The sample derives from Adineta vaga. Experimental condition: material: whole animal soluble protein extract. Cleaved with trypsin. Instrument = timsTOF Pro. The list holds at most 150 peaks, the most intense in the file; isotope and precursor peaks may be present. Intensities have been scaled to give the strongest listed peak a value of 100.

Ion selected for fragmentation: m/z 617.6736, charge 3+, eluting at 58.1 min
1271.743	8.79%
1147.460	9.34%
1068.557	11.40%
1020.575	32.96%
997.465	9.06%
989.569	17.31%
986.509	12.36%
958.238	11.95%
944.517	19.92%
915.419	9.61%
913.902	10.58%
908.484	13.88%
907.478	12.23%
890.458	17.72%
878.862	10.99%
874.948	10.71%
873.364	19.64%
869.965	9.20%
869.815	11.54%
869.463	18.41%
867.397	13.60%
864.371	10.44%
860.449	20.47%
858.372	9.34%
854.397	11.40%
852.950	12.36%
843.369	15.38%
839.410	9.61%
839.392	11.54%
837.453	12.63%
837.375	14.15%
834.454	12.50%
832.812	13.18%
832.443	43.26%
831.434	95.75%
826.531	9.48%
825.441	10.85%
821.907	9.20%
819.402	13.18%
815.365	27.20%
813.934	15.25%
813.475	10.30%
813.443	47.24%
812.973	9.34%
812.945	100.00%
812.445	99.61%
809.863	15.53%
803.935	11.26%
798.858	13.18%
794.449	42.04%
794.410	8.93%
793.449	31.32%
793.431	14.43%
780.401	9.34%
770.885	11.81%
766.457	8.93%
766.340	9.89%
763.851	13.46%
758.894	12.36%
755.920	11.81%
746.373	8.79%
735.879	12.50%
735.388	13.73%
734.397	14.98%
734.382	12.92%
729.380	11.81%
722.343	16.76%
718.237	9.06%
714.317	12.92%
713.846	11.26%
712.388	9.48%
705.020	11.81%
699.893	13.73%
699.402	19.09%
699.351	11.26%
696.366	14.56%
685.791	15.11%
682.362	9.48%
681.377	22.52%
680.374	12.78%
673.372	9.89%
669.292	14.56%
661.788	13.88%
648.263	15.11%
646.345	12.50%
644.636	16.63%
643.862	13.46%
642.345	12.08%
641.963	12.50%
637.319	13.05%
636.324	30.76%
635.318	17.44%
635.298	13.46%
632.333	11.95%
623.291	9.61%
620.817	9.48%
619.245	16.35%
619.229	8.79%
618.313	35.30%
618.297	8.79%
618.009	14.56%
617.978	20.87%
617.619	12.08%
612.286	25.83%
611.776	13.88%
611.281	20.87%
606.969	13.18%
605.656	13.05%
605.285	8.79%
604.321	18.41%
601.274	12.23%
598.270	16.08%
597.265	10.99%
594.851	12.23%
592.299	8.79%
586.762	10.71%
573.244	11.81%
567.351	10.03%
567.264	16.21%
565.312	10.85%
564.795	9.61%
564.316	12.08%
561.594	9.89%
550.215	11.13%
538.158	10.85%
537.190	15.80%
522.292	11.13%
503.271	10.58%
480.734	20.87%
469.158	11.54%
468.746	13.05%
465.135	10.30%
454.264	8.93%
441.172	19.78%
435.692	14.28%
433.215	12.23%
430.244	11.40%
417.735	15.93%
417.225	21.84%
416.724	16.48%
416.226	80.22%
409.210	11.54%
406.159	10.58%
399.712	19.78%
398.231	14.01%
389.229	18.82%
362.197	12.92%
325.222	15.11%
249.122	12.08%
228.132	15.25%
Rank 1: INPEKPIDLPVLC[Carbamidomethyl]NTK
Conf.: 0.99
Competing matches: none close
PTMs: carbamidomethylation on C13
Precursor error: +1.0 ppm
Explained intensity: 31%
Backbone bonds with an ion: 9 of 15
Precursor neutral mass: 1849.999 Da
Ion assignments:
ion	m/z
y3	362.197
y5	635.318
y6	734.382
y7	831.434
y7^2+	416.226
y8	944.517
y12^2+	699.402
y14^2+	812.445
y15^2+	869.463
b2	228.132
b8	907.478
b9	1020.575
b15^2+	852.950
y14-17^2+	803.935
y15-18^2+	860.449
b5-18	564.316
b8-17	890.458
b14-18^2+	793.431
int. KPID	454.264
y7^2+ M+1	416.724
y14^2+ M+1	812.945
y14^2+ M+2	813.443
y7 M+1	832.443
y15^2+ M+1	869.965
b8 M+1	908.484